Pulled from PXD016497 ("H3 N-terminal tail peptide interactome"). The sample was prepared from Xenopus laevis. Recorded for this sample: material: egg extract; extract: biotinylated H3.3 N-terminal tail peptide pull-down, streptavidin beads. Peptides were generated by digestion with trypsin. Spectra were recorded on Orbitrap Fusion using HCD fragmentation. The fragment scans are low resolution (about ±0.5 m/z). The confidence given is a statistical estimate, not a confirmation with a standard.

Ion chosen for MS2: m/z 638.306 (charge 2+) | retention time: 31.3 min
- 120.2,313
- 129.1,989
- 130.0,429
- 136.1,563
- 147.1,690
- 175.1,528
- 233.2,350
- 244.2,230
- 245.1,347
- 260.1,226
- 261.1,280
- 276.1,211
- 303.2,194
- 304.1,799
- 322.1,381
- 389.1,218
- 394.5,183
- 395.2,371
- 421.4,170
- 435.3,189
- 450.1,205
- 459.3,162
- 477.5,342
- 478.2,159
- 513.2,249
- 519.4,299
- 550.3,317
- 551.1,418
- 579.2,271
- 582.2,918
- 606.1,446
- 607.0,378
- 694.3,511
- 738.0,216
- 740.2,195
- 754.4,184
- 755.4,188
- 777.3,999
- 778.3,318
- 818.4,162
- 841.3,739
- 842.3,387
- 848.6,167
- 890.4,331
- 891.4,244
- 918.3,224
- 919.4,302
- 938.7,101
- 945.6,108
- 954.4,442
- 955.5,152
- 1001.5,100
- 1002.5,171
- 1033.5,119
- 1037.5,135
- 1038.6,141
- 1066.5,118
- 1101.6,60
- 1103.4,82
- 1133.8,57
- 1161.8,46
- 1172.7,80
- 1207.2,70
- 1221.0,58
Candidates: {"SSFIM[+15.9949]DEFKR": "99%"}
Theoretical neutral mass: 1274.5965 Da; Intensity explained: 40%; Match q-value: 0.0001; Precursor neutral mass: 1274.597 Da; Stretches of unproven order: S1-F3, K9-R10
Peak identities:
582.2,b5
304.1,b3-H2O
841.3,y6
147.1,a2
175.1,y1 or b2
694.3,y5
954.4,y7
551.1,y8²⁺ or b9²⁺
842.3,y6 13C
322.1,b3
477.5,y7²⁺
120.2,Imm-F
579.2,y4
450.1,y3
303.2,y2
435.3,b4
421.4,y6²⁺
955.5,y7 13C